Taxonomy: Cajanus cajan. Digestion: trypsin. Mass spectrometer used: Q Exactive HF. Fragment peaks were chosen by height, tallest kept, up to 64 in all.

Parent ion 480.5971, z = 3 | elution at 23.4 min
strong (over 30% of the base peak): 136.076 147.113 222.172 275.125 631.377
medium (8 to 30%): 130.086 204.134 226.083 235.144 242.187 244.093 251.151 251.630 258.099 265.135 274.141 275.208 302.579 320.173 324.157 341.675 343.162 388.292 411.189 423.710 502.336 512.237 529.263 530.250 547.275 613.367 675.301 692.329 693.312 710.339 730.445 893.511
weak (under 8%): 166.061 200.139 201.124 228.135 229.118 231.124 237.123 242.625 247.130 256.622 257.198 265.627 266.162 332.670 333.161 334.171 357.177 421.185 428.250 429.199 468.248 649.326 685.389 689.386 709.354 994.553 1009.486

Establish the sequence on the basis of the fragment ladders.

The precursor, m/z 480.5971 with charge state 3+, has neutral mass 1438.769 Da.

The y series is read from the C-terminus and starts from water plus a proton (19.018):
y1 147.113: +128.095 = K
y2 275.208: +128.095 = K
y3 388.292: +113.084 = L/I
y4 502.336: +114.044 = N
y5 631.377: +129.041 = E
y6 730.445: +99.068 = V
y7 893.511: +163.066 = Y
y8 994.553: +101.042 = T
End of the y ladder to MH+: 445.22 = a gap, left open

From the N-terminus, the b series, with one proton (1.007) as its origin:
b2 275.125: +274.118 = maybe H + H
b? 547.275: +272.150 = a gap, left open
b? 710.339: +163.064 = Y

The complement of y 994.553 lies 171.11 from b 275.125: K(+43.01)

The steps fix (274.118 Da)K[Carbamyl]TYVENLKK, where a mass stands for residues that they leave open. L is written for L/I.

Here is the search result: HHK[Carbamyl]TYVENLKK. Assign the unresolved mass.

The gap of 274.118 is HH, calculated 274.118.
The whole peptide comes to 1438.768 Da, against 1438.769 measured.

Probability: 0.90
Peak assignments: 147.11 [y1+], 275.21 [y2+], 388.29 [y3+], 502.34 [y4+], 631.38 [y5+], 730.45 [y6+], 893.51 [y7+], 994.55 [y8+], 275.13 [b2+], 547.28 [b4+], 274.14 [b4++], 710.34 [b5+], 130.09 [y1-NH3+], 257.20 [y2-H2O+], 613.37 [y5-H2O+], 429.20 [b3-NH3+], 529.26 [b4-H2O+], 530.25 [b4-NH3+], 265.14 [b4-H2O++], 265.63 [b4-NH3++], 692.33 [b5-H2O+], 693.31 [b5-NH3+], 247.13 [a2+], 200.14 [int. NL-CO], 201.12 [int. VE-CO], 226.08 [int. EN-H2O], 228.14 [int. NL], 229.12 [int. VE], 242.19 [int. LK], 244.09 [int. EN], 343.16 [int. VEN], 357.18 [int. ENL], 136.08 [immonium Y]